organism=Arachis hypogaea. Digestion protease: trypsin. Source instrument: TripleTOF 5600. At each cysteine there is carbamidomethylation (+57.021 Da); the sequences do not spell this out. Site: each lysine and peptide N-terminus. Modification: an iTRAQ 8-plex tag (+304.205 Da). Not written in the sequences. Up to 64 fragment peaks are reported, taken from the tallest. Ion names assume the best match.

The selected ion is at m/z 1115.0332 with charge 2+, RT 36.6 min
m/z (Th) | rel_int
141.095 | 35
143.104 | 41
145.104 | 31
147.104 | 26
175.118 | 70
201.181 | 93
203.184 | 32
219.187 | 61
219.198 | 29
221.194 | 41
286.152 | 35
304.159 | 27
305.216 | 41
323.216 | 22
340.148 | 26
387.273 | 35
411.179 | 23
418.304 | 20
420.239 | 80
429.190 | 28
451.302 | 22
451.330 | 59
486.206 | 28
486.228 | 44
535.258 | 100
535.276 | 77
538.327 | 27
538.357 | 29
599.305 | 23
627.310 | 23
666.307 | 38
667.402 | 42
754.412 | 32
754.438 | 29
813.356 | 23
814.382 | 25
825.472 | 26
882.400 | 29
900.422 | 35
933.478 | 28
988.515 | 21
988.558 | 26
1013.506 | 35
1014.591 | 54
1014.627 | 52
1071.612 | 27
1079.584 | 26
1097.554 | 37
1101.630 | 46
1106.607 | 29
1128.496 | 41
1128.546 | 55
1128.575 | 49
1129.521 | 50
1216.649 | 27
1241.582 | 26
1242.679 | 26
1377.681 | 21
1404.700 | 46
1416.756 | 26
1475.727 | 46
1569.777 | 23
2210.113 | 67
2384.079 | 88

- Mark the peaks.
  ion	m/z
whole tag	305.216
b(1)	420.239
y(1)	451.330
b(2)	535.258
y(2)	538.357
b(3)	666.307
y(3)	667.402
y(4)	754.412
y(5)	825.472
b(5)-H2O	882.400
b(5)	900.422
y(6)	988.515
b(6)	1013.506
y(7)	1101.630
b(7)	1128.546
y(8)	1216.649
b(8)	1241.582
b(9)	1404.700
y(10)	1416.756
b(10)	1475.727

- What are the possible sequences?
  DDMFSLDLYASESK (secure, 99%)

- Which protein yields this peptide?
  Prolyl endopeptidase (Ahy_B09g099617, A0A444XV98), residues 303 to 316; the same sequence is also encoded elsewhere (other genes: 2).

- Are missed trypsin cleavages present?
  Missed cleavages: none.

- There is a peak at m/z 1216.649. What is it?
  m/z 1216.649: y(8), the last 8 residues (DLYASESK), charge 1+.

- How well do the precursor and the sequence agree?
  Error -27.5 ppm vs. calculated m/z 1115.0639.